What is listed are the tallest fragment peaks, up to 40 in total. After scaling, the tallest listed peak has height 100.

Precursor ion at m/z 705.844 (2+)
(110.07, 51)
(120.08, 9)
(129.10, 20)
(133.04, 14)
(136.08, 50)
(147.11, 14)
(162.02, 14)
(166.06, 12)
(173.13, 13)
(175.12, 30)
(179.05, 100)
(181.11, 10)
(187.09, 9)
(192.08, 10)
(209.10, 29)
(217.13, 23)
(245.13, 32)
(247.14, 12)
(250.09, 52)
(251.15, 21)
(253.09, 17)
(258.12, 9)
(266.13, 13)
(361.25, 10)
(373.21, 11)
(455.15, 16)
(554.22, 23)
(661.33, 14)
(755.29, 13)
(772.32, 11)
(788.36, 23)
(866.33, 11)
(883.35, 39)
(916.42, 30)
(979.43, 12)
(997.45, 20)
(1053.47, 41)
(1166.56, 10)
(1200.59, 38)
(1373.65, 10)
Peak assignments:
- y1, 175.12
- y6, 788.36
- y7, 916.42
- y8, 1053.47
- y9, 1166.56
- b2, 245.13
- a2, 217.13
- imm(H), 110.07
- imm(F), 120.08
- imm(Y), 136.08
Putative peptide: PFLHQSSEFYR 99%
Modifications: none; Formula: C66H91N17O18; Theoretical neutral mass: 1409.6728 Da; Explained intensity: 33%; Bond coverage: 5 of 10; Observed mass: 1409.673 Da; Order not fixed by the main ion series: P1-F2, S6-Y10

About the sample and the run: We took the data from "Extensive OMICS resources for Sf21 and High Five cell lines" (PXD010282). Species listed for the study: Spodoptera frugiperda and Trichoplusia ni. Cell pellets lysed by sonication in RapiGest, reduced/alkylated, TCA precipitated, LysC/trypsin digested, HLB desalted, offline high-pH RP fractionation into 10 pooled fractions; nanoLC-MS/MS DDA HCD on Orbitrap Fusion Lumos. Conditions of this sample: strain: Sf21; material: cells; extract: tryptic peptides, high pH reversed-phase prefractionated; method: MaxQuant Andromeda peak list, HCD FTMS. Peptides were generated by digestion with trypsin. Where isotope peaks gave a fragment's charge, it was converted to its singly charged m/z.